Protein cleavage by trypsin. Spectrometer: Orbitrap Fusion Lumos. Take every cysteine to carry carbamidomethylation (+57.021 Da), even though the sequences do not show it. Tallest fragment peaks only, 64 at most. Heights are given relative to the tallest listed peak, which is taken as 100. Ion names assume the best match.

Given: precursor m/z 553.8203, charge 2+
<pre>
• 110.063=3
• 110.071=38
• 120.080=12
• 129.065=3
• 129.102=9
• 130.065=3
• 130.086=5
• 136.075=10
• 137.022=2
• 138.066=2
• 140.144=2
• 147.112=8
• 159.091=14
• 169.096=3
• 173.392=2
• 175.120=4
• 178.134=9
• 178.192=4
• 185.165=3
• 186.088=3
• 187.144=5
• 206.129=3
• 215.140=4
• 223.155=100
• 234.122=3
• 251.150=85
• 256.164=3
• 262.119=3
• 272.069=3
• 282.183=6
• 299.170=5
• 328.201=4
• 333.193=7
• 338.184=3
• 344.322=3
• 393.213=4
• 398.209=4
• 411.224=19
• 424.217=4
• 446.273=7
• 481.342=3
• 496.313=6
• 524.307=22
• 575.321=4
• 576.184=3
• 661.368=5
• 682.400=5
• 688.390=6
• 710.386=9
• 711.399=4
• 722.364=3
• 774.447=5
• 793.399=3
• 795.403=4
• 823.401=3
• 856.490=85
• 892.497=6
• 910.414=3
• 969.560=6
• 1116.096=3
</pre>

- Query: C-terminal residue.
  Lysine, written K.

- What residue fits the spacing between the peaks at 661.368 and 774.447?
  Measured gap 113.079 versus residue mass 113.084: a match to leucine or isoleucine (L/I).

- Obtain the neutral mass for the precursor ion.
  (m/z − 1.00728) × 2 = 1105.626 Da.

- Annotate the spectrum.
  110.07 -> imm(H), 129.10 -> y(1)-H2O+, 130.09 -> y(1)-NH3+, 147.11 -> y(1)+, 159.09 -> imm(W), 169.10 -> PA internal, 223.16 -> a(2)+, 251.15 -> b(2)+, 282.18 -> LPA internal, 333.19 -> y(2)+, 411.22 -> PALE internal, 446.27 -> y(3)+, 524.31 -> PALEL internal, 575.32 -> y(4)+, 661.37 -> b(6)+, 688.39 -> y(5)+, 710.39 -> PALELW internal, 774.45 -> b(7)+, 856.49 -> y(7)+, 969.56 -> y(8)+

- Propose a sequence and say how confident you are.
  HLPALELWK
P(correct): 0.99